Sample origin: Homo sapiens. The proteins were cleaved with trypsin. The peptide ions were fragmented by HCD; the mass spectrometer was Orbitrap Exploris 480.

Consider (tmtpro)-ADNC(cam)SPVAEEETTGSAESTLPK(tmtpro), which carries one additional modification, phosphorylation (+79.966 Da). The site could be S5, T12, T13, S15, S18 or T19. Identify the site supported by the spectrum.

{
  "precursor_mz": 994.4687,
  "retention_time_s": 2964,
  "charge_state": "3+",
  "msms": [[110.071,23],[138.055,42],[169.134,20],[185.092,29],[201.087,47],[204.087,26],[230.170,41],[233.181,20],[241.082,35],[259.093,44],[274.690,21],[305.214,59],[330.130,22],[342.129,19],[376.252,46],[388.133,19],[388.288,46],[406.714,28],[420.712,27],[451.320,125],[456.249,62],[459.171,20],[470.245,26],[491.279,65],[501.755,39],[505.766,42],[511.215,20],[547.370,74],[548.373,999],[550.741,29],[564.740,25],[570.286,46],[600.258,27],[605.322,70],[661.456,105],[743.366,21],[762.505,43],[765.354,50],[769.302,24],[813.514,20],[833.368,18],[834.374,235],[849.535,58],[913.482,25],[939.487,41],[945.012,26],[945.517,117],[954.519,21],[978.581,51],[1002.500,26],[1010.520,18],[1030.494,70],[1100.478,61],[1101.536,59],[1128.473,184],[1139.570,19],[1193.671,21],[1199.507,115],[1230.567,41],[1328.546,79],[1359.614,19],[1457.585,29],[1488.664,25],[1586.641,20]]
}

Site assignment: S5 ((tmtpro)-ADNC(cam)S(ph)PVAEEETTGSAESTLPK(tmtpro)). The ion evidence from b7 at 1128.473, b8 at 1199.507 and b9 at 1328.546 matches a modified S5 and not a modification on T12. There is a fit between b7 at 1128.473, b8 at 1199.507 and b9 at 1328.546 and S5, and none between b7 at 1128.473, b8 at 1199.507 and b9 at 1328.546 and T13. S5 fits b7 at 1128.473, b8 at 1199.507 and b9 at 1328.546; the alternative, S15, fails to.

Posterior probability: 99%
Identified fragments:
201.087 int. AE
241.082 int. EE-H2O
259.093 int. EE
274.690 y2++
305.214 intact tag
330.130 int. AEE
376.252 b1
388.133 int. EEE
451.320 y1
459.171 int. AEEE
491.279 b2
548.373 y2
605.322 b3
661.456 y3
762.505 y4
765.354 b4
834.374 b5-H3PO4
849.535 y5
978.581 y6
1030.494 b7-H3PO4
1100.478 a7
1101.536 b8-H3PO4
1128.473 b7
1193.671 y9
1199.507 b8
1230.567 b9-H3PO4
1328.546 b9
1359.614 b10-H3PO4
1457.585 b10
1488.664 b11-H3PO4
1586.641 b11